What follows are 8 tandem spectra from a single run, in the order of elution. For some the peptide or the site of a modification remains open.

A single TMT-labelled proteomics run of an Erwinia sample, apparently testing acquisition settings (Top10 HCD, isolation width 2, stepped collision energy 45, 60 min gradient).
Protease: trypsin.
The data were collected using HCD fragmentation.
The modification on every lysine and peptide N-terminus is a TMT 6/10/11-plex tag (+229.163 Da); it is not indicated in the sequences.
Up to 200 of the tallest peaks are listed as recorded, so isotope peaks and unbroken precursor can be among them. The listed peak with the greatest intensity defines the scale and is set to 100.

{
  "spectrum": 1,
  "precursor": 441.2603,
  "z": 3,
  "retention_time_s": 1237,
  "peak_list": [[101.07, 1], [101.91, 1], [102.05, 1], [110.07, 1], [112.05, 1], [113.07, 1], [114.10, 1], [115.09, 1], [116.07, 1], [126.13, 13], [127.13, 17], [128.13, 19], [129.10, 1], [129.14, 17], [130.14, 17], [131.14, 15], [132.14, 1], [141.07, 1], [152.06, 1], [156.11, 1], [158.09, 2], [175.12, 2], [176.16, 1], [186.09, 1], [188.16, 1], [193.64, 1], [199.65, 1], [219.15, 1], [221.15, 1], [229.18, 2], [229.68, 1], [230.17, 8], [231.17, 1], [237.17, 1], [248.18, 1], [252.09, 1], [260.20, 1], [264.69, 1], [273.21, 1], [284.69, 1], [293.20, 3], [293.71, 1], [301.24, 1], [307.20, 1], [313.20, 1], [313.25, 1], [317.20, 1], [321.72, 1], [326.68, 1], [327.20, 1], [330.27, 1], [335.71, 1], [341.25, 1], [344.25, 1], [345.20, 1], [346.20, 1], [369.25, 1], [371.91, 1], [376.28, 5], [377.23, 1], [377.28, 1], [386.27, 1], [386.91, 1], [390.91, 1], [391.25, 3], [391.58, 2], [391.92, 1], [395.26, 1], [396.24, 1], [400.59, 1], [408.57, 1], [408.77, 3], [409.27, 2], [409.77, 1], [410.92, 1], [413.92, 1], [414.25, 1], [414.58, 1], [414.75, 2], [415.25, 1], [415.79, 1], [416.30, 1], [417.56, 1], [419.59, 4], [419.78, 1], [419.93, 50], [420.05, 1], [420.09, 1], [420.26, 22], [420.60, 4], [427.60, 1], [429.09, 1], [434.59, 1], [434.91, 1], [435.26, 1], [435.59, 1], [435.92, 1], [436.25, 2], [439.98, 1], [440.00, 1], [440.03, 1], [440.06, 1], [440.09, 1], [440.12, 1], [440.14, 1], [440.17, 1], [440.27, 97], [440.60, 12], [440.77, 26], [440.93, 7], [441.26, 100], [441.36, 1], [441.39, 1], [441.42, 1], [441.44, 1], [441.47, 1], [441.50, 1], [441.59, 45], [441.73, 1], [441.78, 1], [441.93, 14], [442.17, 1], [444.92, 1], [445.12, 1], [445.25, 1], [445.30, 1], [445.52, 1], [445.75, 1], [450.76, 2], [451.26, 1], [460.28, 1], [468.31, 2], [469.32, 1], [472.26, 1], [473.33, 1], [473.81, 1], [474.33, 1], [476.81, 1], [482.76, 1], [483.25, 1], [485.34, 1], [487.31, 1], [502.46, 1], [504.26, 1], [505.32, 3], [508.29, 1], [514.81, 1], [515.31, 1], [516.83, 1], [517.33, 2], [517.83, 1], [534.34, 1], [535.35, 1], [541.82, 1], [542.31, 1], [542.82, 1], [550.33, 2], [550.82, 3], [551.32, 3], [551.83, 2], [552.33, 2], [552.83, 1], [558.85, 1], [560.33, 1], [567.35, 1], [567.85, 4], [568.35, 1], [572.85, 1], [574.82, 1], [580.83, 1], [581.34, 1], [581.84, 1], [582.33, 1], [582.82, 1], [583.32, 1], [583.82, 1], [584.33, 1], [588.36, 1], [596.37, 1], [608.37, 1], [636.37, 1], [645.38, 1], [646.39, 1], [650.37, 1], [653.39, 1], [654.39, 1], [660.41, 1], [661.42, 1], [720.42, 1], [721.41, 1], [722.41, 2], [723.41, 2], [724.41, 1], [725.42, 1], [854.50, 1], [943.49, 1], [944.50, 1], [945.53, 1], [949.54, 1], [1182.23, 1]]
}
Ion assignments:
| m/z | ion |
|---|---|
| 441.26 | precursor+++ |
| 419.93 | precursor-CH4SO+++ |
| 420.26 | precursor-CH4SO+++ 13C |
| 128.13 | tag reporter |
| 130.14 | tag reporter |
| 129.14 | tag reporter |
| 127.13 | tag reporter |
| 131.14 | tag reporter |
| 126.13 | tag reporter |
| 230.17 | tag ion |
| 376.28 | y(1)+ |
| 420.60 | precursor-CH4SO+++ 13C2 |
| 505.32 | y(2)+ |
| 468.31 | b(2)-NH3+ |
| 645.38 | y(4)-CH4SO+ |
| 653.39 | b(4)-NH3+ |
| 485.34 | b(2)+ |
| 132.14 | tag reporter 13C |
| 487.31 | y(2)-H2O+ |
| 231.17 | tag ion 13C |
| 596.37 | b(3)-NH3+ |
| 377.28 | y(1)+ 13C |
| 588.36 | y(3)-CH4SO+ |
| 101.07 | Imm-Q |
| 193.64 | b(1)++ |
| 435.26 | precursor-H2O+++ |
| 307.20 | b(3)++ |
| 327.20 | b(4)-NH3++ |
| 102.05 | Imm-E |
| 654.39 | b(4)-NH3+ 13C |
| 335.71 | b(4)++ |
| 435.92 | precursor-NH3+++ 13C |
| 435.59 | precursor-NH3+++ |
| 469.32 | b(2)-NH3+ 13C |
| 386.27 | b(1)+ |
| 326.68 | y(3)++ |
Candidate: RVQGM(+15.99)EK, moderate

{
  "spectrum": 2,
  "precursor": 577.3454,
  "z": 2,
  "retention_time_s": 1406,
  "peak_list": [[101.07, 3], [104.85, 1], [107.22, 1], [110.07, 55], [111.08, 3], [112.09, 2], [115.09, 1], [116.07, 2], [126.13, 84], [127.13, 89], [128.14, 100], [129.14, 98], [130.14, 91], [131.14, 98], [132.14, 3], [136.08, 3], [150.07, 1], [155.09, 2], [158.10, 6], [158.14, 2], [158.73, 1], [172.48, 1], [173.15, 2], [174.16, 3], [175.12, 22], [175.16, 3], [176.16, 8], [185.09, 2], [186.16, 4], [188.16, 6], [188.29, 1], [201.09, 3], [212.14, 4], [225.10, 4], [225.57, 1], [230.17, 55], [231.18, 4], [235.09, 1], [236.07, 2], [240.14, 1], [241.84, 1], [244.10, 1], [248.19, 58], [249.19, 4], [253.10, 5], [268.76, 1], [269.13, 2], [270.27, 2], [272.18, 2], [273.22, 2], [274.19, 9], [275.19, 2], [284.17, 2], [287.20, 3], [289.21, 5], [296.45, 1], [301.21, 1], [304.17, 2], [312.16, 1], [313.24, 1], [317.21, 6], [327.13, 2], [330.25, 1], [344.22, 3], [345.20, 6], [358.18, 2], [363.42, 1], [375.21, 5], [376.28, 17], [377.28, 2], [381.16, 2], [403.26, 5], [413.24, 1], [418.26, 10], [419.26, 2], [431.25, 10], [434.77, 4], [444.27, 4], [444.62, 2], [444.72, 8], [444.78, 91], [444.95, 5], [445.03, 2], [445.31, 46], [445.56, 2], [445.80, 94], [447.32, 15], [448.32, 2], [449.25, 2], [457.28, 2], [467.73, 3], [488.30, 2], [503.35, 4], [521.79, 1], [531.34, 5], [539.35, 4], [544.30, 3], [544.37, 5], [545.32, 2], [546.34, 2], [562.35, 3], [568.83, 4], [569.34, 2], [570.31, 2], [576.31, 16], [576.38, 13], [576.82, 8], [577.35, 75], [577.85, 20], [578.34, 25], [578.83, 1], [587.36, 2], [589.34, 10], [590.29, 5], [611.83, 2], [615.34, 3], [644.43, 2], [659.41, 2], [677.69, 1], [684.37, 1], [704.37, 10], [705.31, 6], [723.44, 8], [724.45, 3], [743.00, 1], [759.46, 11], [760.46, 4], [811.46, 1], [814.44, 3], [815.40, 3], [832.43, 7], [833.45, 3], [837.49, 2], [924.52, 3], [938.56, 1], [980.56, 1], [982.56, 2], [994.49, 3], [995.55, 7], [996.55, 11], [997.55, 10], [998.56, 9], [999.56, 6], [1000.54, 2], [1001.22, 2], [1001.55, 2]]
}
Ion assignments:
| m/z | ion |
|---|---|
| 128.14 | tag reporter |
| 131.14 | tag reporter |
| 129.14 | tag reporter |
| 130.14 | tag reporter |
| 127.13 | tag reporter |
| 126.13 | tag reporter |
| 230.17 | tag ion |
| 175.12 | y(1)+ |
| 418.26 | b(2)+ |
| 158.10 | y(1)-NH3+ |
| 317.21 | b(1)+ |
| 289.21 | a(1)+ |
| 531.34 | b(3)+ |
| 503.35 | a(3)+ |
| 231.18 | tag ion 13C |
| 132.14 | tag reporter 13C |
| 644.43 | b(4)+ |
| 112.09 | Imm-R-NH3 |
| 419.26 | y(7)++ |
Candidate: STLLSFTR, low

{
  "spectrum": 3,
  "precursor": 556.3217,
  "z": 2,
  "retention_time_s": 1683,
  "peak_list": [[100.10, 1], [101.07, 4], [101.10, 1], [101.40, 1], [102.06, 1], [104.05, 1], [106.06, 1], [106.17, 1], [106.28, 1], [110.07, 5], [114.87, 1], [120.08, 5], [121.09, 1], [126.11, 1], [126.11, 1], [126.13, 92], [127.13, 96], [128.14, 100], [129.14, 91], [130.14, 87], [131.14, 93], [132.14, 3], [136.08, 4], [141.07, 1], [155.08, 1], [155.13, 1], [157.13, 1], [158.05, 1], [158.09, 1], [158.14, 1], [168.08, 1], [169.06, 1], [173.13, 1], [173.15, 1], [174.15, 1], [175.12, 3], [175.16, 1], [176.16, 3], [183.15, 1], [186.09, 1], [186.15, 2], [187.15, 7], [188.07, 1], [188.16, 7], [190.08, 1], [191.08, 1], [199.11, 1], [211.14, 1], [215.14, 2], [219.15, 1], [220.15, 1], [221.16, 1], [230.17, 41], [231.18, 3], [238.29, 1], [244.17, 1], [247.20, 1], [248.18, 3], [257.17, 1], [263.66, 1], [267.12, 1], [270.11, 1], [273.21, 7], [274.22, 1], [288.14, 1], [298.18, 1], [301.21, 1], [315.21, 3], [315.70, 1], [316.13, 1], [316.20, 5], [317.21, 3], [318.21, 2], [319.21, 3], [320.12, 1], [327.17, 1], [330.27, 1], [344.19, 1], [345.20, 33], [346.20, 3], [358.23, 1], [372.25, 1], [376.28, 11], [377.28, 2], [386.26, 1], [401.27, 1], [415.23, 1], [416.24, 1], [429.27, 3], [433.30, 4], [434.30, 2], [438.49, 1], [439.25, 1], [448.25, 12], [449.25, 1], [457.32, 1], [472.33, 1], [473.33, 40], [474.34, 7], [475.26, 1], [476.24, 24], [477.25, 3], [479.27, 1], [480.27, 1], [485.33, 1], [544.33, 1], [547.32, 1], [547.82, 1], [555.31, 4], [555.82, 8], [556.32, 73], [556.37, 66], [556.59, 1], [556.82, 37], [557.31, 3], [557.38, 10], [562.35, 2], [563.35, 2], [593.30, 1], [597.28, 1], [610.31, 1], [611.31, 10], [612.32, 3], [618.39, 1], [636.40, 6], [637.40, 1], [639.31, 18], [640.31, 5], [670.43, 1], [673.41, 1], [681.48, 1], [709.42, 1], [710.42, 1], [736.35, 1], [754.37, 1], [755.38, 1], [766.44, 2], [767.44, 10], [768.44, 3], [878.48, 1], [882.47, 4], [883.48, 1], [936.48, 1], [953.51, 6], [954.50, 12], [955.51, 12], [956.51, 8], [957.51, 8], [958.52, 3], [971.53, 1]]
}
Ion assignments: -
Candidate: no peptide assigned

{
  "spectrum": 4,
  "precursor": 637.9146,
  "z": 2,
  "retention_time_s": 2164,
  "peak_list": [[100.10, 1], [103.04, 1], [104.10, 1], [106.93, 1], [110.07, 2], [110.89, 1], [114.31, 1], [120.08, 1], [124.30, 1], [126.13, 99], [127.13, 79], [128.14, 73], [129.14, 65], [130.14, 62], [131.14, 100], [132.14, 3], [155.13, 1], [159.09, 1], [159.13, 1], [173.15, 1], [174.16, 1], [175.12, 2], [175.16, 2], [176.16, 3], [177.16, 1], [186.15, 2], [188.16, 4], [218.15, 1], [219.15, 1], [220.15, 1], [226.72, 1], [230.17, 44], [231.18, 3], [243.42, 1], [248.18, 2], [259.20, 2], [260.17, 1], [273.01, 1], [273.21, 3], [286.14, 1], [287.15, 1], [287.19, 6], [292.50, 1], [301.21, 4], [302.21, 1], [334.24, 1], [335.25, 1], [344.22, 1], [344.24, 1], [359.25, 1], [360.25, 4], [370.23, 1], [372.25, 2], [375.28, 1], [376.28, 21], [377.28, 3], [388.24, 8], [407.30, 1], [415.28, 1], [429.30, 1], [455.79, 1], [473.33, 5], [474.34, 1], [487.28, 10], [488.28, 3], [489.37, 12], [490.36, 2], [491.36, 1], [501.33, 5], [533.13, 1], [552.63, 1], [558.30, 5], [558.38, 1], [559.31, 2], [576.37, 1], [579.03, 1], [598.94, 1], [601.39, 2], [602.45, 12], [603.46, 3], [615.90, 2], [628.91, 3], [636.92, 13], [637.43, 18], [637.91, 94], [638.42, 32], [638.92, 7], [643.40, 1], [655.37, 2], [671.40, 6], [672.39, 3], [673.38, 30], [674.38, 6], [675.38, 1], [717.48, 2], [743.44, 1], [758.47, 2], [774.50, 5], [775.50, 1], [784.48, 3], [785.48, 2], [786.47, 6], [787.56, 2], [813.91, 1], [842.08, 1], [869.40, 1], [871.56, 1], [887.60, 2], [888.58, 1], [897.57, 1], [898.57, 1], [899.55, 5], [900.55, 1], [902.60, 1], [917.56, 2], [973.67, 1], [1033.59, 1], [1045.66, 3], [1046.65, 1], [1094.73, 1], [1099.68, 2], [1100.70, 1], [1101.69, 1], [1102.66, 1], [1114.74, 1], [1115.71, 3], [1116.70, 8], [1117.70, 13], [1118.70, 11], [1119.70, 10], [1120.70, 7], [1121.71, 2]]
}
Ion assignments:
| m/z | ion |
|---|---|
| 131.14 | tag reporter |
| 126.13 | tag reporter |
| 637.91 | precursor++ |
| 127.13 | tag reporter |
| 128.14 | tag reporter |
| 129.14 | tag reporter |
| 130.14 | tag reporter |
| 230.17 | tag ion |
| 638.42 | precursor++ 13C |
| 673.38 | b(5)+ |
| 376.28 | y(1)+ |
| 602.45 | y(3)+ |
| 489.37 | y(2)+ |
| 388.24 | b(2)+ |
| 638.92 | precursor++ 13C2 |
| 786.47 | b(6)+ |
| 287.19 | b(1)+ |
| 674.38 | b(5)+ 13C |
| 774.50 | y(5)+ |
| 899.55 | b(7)+ |
| 501.33 | b(3)+ |
| 473.33 | a(3)+ |
| 360.25 | a(2)+ |
| 231.18 | tag ion 13C |
| 628.91 | precursor-H2O++ |
| 132.14 | tag reporter 13C |
| 603.46 | y(3)+ 13C |
| 377.28 | y(1)+ 13C |
| 259.20 | a(1)+ |
| 490.36 | y(2)+ 13C |
| 717.48 | y(4)+ |
| 758.47 | a(6)+ |
| 655.37 | b(5)-H2O+ |
| 286.14 | internal LGD |
| 775.50 | y(5)+ 13C |
| 675.38 | b(5)+ 13C2 |
| 359.25 | y(1)-NH3+ |
| 370.23 | b(2)-H2O+ |
| 474.34 | a(3)+ 13C |
| 900.55 | b(7)+ 13C |
| 871.56 | a(7)+ |
| 491.36 | y(2)+ 13C2 |
Candidate: GTLGDILK, high
Modifications: only the fixed ones
Precursor mass error: +10.6 ppm
Stretches of unproven order: none

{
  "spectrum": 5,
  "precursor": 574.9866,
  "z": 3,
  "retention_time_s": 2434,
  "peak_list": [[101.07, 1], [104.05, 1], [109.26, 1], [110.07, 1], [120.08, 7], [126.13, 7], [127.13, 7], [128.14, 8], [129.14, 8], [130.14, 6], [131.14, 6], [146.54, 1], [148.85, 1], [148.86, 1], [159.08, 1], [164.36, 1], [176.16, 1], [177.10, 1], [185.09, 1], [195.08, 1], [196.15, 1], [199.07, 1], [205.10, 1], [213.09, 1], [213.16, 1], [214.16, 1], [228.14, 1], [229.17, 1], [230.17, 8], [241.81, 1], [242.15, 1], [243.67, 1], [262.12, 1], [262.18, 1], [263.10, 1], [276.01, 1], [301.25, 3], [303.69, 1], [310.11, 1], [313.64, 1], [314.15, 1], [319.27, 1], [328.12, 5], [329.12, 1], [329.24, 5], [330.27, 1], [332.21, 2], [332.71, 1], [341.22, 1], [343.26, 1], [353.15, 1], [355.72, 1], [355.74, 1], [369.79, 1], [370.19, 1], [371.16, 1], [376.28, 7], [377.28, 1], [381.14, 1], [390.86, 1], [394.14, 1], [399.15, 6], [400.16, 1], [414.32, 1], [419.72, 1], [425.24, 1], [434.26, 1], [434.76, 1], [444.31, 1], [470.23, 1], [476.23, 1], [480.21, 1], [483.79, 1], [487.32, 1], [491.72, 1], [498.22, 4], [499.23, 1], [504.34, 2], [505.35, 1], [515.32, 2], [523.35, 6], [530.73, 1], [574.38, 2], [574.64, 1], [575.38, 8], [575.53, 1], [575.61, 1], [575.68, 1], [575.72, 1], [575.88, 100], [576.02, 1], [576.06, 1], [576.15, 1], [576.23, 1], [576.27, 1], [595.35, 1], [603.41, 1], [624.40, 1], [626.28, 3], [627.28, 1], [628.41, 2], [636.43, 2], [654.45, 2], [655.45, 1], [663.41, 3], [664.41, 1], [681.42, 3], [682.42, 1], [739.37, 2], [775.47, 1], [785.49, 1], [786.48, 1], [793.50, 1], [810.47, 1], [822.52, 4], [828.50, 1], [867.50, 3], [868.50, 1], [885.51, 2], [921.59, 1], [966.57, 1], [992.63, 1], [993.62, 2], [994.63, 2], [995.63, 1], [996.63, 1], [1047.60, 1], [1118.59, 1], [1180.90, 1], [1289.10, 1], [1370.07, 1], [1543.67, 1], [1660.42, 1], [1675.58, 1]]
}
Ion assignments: -
Candidate: no reliable match

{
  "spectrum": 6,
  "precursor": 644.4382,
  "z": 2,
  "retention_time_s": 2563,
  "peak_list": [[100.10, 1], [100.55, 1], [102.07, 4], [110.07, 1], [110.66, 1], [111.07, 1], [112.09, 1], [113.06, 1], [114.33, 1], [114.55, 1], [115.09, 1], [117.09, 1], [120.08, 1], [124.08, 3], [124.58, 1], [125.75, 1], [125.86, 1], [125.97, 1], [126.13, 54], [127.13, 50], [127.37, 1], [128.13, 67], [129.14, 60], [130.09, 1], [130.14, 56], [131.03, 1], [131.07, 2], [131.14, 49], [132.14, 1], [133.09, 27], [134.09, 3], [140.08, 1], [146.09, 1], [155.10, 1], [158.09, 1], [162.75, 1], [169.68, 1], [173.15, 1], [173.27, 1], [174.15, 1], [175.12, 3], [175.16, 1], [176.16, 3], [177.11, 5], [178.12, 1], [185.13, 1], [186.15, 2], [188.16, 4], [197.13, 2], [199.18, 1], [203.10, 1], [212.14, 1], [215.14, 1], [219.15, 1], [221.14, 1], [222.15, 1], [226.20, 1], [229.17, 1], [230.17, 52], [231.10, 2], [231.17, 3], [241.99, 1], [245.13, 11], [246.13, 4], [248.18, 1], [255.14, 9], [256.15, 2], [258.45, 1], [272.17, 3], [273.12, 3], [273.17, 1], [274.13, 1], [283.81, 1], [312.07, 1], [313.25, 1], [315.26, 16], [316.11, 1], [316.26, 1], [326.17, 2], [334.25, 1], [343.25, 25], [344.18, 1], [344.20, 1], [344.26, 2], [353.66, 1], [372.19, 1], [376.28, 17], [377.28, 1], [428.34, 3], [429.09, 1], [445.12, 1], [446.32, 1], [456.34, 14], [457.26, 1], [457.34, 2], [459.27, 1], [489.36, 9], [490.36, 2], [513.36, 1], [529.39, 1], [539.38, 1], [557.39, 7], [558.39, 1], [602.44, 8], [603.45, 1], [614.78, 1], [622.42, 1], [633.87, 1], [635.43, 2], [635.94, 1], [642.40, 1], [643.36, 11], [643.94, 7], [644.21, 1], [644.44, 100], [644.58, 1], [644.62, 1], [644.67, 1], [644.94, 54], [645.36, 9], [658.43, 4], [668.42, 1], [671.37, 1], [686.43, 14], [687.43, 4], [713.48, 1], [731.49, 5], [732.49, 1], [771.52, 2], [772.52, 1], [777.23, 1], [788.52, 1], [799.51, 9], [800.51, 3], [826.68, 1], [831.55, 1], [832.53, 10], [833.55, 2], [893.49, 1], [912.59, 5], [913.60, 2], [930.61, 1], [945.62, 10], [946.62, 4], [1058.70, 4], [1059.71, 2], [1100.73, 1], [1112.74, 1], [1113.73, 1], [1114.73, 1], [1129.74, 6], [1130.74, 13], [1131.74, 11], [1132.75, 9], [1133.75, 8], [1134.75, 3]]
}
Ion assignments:
| m/z | ion |
|---|---|
| 644.44 | precursor++ |
| 128.13 | tag reporter |
| 129.14 | tag reporter |
| 130.14 | tag reporter |
| 126.13 | tag reporter |
| 230.17 | tag ion |
| 127.13 | tag reporter |
| 131.14 | tag reporter |
| 343.25 | b(1)+ |
| 376.28 | y(1)+ |
| 315.26 | a(1)+ |
| 686.43 | b(4)+ |
| 456.34 | b(2)+ |
| 945.62 | y(6)+ |
| 832.53 | y(5)+ |
| 489.36 | y(2)+ |
| 799.51 | b(5)+ |
| 602.44 | y(3)+ |
| 557.39 | b(3)+ |
| 912.59 | b(6)+ |
| 731.49 | y(4)+ |
| 658.43 | a(4)+ |
| 687.43 | b(4)+ 13C |
| 946.62 | y(6)+ 13C |
| 800.51 | b(5)+ 13C |
| 231.17 | tag ion 13C |
| 428.34 | a(2)+ |
| 635.43 | precursor-H2O++ |
| 771.52 | a(5)+ |
| 231.10 | internal TE |
| 344.26 | b(1)+ 13C |
| 913.60 | b(6)+ 13C |
| 490.36 | y(2)+ 13C |
| 457.34 | b(2)+ 13C |
| 197.13 | internal LT-H2O |
| 635.94 | precursor-H2O++ 13C |
| 732.49 | y(4)+ 13C |
| 668.42 | b(4)-H2O+ |
| 215.14 | internal LT |
| 316.26 | a(1)+ 13C |
| 603.45 | y(3)+ 13C |
| 132.14 | tag reporter 13C |
| 529.39 | a(3)+ |
| 713.48 | y(4)-H2O+ |
| 377.28 | y(1)+ 13C |
| 539.38 | b(3)-H2O+ |
| 558.39 | b(3)+ 13C |
| 457.26 | internal LTEL |
| 203.10 | internal TE-CO |
| 772.52 | a(5)+ 13C |
Candidate: LLTELLK, high
Modifications: only the fixed ones
Precursor mass error: +3.0 ppm
Stretches of unproven order: none

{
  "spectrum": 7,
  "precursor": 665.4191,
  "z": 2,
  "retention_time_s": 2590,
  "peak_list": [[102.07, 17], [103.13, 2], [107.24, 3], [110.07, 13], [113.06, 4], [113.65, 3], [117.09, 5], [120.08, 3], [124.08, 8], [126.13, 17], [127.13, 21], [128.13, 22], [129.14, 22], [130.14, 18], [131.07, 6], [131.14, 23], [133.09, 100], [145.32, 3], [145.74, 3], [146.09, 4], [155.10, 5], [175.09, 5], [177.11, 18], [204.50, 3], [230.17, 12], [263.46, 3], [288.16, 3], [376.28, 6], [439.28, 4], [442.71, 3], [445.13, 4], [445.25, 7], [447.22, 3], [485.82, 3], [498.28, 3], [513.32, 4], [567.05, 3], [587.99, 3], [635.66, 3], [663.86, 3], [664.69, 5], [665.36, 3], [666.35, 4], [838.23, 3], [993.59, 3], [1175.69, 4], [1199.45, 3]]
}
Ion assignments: -
Candidate: not identified

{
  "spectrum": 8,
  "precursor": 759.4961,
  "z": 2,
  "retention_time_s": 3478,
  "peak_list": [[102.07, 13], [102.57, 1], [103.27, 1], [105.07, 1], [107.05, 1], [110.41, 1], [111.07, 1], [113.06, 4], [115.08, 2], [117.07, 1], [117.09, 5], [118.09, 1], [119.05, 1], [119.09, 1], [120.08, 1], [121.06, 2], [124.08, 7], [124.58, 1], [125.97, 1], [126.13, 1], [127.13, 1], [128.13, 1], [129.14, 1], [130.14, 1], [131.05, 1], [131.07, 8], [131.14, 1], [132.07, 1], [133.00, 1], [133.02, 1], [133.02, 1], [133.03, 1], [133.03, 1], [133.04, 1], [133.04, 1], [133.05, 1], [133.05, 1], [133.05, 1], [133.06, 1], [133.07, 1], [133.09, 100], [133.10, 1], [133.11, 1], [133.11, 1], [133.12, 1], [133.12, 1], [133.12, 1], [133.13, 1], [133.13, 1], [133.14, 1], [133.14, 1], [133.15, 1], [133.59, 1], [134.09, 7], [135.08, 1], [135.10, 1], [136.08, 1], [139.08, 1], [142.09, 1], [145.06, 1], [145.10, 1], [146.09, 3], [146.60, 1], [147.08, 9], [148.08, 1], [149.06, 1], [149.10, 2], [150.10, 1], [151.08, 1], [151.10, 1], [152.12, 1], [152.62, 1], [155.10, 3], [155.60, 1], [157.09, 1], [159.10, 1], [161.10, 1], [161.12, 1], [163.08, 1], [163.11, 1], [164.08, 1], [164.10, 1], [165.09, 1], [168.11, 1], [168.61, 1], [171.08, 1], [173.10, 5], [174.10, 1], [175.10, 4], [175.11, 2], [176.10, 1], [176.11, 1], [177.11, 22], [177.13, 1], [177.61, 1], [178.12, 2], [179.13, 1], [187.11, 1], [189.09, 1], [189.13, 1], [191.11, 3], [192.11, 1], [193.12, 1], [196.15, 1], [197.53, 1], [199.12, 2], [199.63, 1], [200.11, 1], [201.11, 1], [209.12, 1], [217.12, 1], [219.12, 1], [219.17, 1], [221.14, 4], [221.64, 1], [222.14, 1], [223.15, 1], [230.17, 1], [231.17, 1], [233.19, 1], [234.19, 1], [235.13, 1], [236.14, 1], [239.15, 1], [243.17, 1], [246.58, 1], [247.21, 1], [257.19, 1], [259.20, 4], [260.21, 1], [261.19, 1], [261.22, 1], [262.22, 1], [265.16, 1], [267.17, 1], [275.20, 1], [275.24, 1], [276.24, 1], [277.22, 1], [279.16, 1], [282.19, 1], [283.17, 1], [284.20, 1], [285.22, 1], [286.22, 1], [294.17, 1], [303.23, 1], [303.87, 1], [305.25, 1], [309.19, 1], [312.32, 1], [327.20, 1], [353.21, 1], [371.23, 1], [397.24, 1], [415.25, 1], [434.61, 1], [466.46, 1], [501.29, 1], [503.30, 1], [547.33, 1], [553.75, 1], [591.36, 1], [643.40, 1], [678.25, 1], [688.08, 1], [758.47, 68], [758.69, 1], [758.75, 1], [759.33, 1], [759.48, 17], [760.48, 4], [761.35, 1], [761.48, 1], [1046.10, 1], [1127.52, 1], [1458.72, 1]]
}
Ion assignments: -
Candidate: unknown